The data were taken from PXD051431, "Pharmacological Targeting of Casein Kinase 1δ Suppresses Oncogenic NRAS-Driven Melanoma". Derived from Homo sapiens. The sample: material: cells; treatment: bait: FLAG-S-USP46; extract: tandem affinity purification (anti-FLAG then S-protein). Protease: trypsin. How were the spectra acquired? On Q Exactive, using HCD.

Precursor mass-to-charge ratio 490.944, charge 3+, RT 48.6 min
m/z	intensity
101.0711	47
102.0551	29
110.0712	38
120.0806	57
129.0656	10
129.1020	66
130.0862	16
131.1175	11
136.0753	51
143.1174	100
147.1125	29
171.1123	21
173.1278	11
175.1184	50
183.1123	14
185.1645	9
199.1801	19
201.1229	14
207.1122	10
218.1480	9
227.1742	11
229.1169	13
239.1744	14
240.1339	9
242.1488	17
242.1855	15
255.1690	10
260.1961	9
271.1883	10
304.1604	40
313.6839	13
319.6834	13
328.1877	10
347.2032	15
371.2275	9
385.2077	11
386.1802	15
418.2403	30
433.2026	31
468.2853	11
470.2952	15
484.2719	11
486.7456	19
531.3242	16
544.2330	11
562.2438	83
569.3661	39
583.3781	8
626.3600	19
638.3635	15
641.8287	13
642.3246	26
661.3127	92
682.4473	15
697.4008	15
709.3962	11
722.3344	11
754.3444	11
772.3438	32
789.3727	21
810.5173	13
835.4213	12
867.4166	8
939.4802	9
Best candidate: LKEVVLQVEEER
Estimated confidence: 99%
Could also be: n/a
Theoretical neutral mass: 1469.8090 Da
Matched intensity: 38%
Backbone bonds with an ion: 10 of 11
Precursor neutral mass: 1469.810 Da
Stretches of unproven order: L1-K2
Peak identities:
  175.1184 y1
  304.1604 y2
  433.2026 y3
  562.2438 y4
  661.3127 y5
  789.3727 y6
  242.1855 b2
  371.2275 b3
  470.2952 b4
  569.3661 b5
  682.4473 b6
  544.2330 y4-H2O
  772.3438 y6-NH3
  386.1802 y6-H2O++
  328.1877 internal EVV
  101.0711 imm Q
  102.0551 imm E